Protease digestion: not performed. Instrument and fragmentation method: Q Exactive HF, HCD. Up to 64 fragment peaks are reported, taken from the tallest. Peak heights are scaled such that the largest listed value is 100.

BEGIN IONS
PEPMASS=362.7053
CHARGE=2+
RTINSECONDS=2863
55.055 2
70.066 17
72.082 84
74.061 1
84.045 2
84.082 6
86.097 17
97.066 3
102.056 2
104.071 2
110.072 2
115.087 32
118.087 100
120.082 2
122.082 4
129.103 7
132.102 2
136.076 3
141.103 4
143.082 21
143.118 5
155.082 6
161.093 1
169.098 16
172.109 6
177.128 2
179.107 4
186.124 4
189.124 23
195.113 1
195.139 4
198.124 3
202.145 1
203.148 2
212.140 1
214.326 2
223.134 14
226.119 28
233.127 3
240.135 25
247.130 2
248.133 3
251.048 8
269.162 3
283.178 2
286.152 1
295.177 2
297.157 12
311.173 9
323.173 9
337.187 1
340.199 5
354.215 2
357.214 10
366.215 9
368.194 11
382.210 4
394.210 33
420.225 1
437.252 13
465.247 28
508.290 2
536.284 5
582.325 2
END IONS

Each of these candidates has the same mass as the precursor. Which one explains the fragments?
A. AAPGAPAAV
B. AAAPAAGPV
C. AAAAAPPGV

AAPGAPAAV, option A. Count the b and y ions that match: 10 for A, 5 for B and 3 for C.

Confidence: 90%
Lower-ranked matches: GPAAAPAVA (10%)
Assignments (first sequence):
  118.09 y1
  189.12 y2
  357.21 y4
  582.33 y7
  143.08 b2
  240.14 b3
  297.16 b4
  368.19 b5
  465.25 b6
  536.28 b7
  115.09 a2
  212.14 a3
  269.16 a4
  340.20 a5
  437.25 a6
  508.29 a7
  141.10 int(AP-CO)
  155.08 int(PG)
  169.10 int(AP)
  226.12 int(APG)
  311.17 int(APAA)
  323.17 int(PGAP)
  394.21 int(PGAPA)
  70.07 P immonium
  72.08 V immonium